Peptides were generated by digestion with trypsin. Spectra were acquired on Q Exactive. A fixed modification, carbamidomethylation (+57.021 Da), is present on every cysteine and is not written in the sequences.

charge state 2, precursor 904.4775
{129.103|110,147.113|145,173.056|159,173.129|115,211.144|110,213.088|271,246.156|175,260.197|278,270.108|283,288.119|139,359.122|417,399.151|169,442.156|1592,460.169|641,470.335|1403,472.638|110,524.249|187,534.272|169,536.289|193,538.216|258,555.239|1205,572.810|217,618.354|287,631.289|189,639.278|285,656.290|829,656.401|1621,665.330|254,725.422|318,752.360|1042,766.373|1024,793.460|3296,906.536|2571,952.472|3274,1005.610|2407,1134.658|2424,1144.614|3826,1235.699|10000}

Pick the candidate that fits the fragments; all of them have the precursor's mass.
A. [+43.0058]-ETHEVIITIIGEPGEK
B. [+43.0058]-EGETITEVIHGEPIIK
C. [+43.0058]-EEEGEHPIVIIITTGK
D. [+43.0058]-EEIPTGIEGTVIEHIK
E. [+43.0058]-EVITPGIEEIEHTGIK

B; [+43.0058]-EGETITEVIHGEPIIK.

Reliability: strong
Fragment assignments: 1235.699 y(11), 793.460 y(7), 906.536 y(8), 1134.658 y(10), 1005.610 y(9), 656.401 y(6), 442.156 b(4)-H2O, 470.335 y(4), 555.239 b(5)-H2O, 656.290 b(6)-H2O, 460.169 b(4), 359.122 b(3), 725.422 y(13)++, 618.354 y(11)++, 270.108 internal-GET-H2O, 260.197 y(2), 173.056 b(1), 147.113 y(1), 288.119 internal-GET, 211.144 internal-PI, 129.103 y(1)-H2O